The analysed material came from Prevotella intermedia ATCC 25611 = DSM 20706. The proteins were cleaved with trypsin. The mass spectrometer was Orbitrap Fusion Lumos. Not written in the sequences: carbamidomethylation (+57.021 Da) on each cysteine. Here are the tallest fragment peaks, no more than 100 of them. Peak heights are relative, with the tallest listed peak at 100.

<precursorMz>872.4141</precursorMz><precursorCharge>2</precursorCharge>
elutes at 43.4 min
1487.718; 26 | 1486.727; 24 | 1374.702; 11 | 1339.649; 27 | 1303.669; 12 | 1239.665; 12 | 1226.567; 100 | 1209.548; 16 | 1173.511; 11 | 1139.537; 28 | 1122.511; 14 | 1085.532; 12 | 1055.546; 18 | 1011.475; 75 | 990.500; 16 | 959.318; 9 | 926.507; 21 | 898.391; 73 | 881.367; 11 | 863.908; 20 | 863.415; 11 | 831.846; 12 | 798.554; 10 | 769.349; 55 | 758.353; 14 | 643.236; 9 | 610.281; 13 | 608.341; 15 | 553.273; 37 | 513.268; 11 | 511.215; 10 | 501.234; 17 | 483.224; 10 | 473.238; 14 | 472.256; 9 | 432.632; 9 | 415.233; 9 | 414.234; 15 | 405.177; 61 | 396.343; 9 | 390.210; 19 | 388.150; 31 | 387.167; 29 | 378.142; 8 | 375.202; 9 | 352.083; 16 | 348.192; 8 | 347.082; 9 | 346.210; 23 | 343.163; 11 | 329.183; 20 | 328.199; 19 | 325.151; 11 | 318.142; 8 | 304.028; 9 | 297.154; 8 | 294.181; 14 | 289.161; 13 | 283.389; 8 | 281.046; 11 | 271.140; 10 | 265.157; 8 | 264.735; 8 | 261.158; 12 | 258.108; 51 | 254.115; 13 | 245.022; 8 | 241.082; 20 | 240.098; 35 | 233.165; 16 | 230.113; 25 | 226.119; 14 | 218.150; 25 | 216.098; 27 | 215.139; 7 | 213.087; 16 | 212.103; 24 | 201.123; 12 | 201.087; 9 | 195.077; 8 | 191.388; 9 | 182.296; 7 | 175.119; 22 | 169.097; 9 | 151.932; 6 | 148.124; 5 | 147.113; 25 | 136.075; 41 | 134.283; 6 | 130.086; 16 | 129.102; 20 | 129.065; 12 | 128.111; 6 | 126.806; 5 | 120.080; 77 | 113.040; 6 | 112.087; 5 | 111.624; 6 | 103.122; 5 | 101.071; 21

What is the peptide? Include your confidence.
QEFLSQIESEYTNR (very high)

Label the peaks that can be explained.
1226.567 y10, 120.080 imm(F), 1011.475 y8, 898.391 y7, 405.177 b3, 769.349 y6, 258.108 b2, 136.075 imm(Y), 553.273 y4, 240.098 b2-18, 388.150 b3-17, 387.167 b3-18, 1139.537 y9, 1339.649 y11, 216.098 SQ internal, 1487.718 y12 13C, 230.113 a2, 1486.727 y12, 175.119 y1, 101.071 a1, 241.082 b2-17, 329.183 LSQ internal, 863.908 precursor-17^2, 390.210 y3, 501.234 b4-17, 1209.548 y10-17, 233.165 FL-28 internal, 1122.511 y9-17, 289.161 y2, 261.158 FL internal, 201.123 LS internal, 863.415 precursor-18^2, 881.367 y7-17, 348.192 FLS internal, 112.087 imm(R-17)
Likely also present: EAVAAAIEGVEM[+15.9949]GNVIR, charge 2, m/z 872.95; its peaks: 201.087 b2, 513.268 b6, 990.500 y9, 1303.669 y12, 1374.702 y13